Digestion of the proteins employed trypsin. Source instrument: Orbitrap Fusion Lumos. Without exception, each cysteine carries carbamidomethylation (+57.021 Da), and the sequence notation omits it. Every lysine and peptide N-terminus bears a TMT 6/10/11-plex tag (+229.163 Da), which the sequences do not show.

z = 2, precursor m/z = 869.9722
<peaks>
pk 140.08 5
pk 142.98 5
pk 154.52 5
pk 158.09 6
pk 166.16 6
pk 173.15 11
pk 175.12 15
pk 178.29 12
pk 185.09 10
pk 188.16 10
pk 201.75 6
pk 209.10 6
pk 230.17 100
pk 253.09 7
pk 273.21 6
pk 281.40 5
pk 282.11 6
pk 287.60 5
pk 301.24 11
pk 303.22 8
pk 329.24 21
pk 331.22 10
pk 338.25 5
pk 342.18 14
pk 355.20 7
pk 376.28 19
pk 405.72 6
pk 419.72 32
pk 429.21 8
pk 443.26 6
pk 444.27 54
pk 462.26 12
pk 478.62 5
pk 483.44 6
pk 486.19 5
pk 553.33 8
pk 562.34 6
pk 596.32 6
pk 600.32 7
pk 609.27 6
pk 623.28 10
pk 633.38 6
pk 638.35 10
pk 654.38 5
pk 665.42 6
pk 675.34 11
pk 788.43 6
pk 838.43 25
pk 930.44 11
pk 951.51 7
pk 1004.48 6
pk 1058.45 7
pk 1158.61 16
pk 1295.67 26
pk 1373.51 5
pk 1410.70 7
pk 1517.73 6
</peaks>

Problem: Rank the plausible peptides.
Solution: VDHGAEIITQSPSR
Probability correct: 0.99

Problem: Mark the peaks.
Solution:
230.17	whole tag
444.27	b2
1295.67	y12
838.43	b6
329.24	b1
1158.61	y11
175.12	y1
342.18	y3-NH3
675.34	y6
301.24	a1
638.35	b4
429.21	y4-NH3
553.33	a3
1410.70	y13
951.51	b7
158.09	y1-NH3
788.43	y7

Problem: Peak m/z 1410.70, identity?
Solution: The annotation at m/z 1410.70 is y13, which stands for the last 13 residues (DHGAEIITQSPSR), charge 1+.

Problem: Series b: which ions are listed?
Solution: b1, b2, b4, b6 and b7.

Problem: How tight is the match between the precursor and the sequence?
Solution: The calculated m/z comes out at 869.9679, for an error of +4.9 ppm.

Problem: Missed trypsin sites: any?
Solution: Zero.